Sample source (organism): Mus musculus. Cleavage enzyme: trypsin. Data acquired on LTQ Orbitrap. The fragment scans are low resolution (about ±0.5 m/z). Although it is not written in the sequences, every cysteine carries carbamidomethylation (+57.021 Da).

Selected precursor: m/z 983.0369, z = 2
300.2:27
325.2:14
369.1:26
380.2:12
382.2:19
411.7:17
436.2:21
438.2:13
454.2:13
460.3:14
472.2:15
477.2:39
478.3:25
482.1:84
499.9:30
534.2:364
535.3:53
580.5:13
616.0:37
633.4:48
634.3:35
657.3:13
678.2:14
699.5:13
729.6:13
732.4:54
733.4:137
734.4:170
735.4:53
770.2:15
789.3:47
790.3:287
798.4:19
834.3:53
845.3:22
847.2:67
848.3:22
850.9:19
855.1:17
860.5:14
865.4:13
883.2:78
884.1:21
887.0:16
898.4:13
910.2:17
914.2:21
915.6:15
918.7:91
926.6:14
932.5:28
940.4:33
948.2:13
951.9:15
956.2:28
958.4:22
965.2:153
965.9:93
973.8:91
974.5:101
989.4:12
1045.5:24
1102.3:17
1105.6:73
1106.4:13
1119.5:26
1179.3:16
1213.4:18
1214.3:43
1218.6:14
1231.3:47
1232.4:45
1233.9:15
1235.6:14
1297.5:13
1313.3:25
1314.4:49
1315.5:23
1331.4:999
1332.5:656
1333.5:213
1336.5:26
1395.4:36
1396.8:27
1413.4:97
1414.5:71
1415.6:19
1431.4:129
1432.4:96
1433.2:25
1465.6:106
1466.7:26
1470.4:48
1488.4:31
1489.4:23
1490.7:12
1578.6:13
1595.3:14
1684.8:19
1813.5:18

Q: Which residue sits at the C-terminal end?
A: K (lysine).

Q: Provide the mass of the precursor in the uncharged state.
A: 1964.059 Da, the result of (m/z minus 1.00728) times 2.

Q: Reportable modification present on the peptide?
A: Yes, specifically a heavy SILAC label on K6 and a heavy SILAC label on K18.

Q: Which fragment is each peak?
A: {"477.2": "y4", "534.2": "y5", "633.4": "y6", "734.4": "y7", "847.2": "y8", "1105.6": "y10", "1331.4": "y12", "1465.6": "y13", "733.4": "y13(2+)", "790.3": "y14(2+)", "918.7": "y17(2+)", "499.9": "b5", "1231.3": "b11", "1431.4": "b13", "958.4": "y9-18", "369.1": "b4-18", "482.1": "b5-18", "1214.3": "b11-17", "1413.4": "b13-18", "1470.4": "b14-18", "973.8": "precursor-18(2+)", "535.3": "y5 isotope", "735.4": "y7 isotope", "848.3": "y8 isotope", "1106.4": "y10 isotope", "1232.4": "b11 isotope", "1432.4": "b13 isotope", "1466.7": "y13 isotope"}

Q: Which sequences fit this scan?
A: EAGELK(+6)PEEEITVGPVQK(+6)
ID confidence: firm

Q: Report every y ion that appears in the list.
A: y4, y5, y6, y7, y8, y10, y12, y13, y14 and y17.

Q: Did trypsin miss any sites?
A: The peptide contains none.

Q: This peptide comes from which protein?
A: Coatomer subunit beta (Copb1, Q9JIF7), residues 496 to 513.